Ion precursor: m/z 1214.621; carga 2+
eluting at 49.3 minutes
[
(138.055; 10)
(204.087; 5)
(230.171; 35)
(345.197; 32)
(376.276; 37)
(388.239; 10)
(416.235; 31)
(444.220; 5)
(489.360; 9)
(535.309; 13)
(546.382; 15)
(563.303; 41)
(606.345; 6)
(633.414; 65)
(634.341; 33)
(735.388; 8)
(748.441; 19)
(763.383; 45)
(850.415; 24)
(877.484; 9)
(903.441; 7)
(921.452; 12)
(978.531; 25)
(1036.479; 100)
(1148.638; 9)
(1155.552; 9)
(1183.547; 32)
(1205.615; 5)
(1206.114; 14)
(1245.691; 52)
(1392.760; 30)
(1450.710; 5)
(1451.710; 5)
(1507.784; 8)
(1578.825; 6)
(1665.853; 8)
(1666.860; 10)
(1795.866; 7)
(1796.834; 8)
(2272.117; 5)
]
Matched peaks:
ion	m/z
y1	376.276
y2	489.360
y3	546.382
y4	633.414
y5	748.441
y6	877.484
y7	978.531
y9	1148.638
y10	1245.691
y11	1392.760
y12	1507.784
y13	1578.825
y14	1665.853
b1	345.197
b2	416.235
b3	563.303
b4	634.341
b5	763.383
b6	850.415
b7	921.452
b8	1036.479
b9	1183.547
b12	1450.710
b7-H2O	903.441
a2	388.239
a3	535.309
a4	606.345
a5	735.388
a9	1155.552
parent-H2O++	1205.615
parent-NH3++	1206.114
cleaved tag	230.171
b12 M+1	1451.710
y14 M+1	1666.860
Candidates:
1. (+229.16)-DAFAESADFPGITEDSGLK(+229.16), 99%
Mods: a TMT 6/10/11-plex tag on the N-terminus and a TMT 6/10/11-plex tag on K19 | Chemical formula: C102[13C]8H168N22[15N]2O37 | Bonds covered: 17 of 18 | Source protein: Thyroxine-binding globulin (Serpina7, P61939) | Protein positions: 330-348 | Order taken from the database: G11-I12

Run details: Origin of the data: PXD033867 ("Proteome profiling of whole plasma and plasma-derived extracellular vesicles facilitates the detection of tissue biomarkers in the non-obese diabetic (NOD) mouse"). The sample originates from Mus musculus. Plasma from pre-diabetic NOD mice (a type 1 diabetes model) was profiled as whole depleted plasma and as plasma-derived extracellular vesicle fractions. The aim was to test whether parallel analysis increases proteome depth and helps find tissue-enriched proteins. Digested with trypsin. Precursors were fragmented using HCD; instrument: Q Exactive HF.